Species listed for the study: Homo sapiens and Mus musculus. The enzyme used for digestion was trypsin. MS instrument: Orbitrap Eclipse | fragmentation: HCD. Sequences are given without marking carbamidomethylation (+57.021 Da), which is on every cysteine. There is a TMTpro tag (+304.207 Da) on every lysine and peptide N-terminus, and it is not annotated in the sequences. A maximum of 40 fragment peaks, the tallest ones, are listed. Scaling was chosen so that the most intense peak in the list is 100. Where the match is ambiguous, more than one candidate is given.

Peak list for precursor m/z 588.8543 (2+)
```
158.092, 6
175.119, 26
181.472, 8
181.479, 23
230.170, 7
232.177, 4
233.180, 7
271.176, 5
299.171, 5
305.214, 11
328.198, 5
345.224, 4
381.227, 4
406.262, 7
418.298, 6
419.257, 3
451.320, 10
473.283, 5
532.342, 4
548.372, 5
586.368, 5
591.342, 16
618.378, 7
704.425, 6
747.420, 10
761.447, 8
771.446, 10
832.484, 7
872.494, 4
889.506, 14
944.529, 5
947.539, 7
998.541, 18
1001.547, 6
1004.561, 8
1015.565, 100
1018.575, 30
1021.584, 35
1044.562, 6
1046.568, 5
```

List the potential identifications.
SAQGLAGLR [0.85]; SAQLGAGLR [0.10]

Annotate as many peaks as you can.
175.119 y1+, 345.224 y3+, 586.368 y6+, 591.342 b3+, 761.447 b5+, 832.484 b6+, 889.506 b7+, 158.092 y1-NH3+, 271.176 y2-NH3+, 328.198 y3-NH3+, 299.171 QGL internal, 305.214 whole tag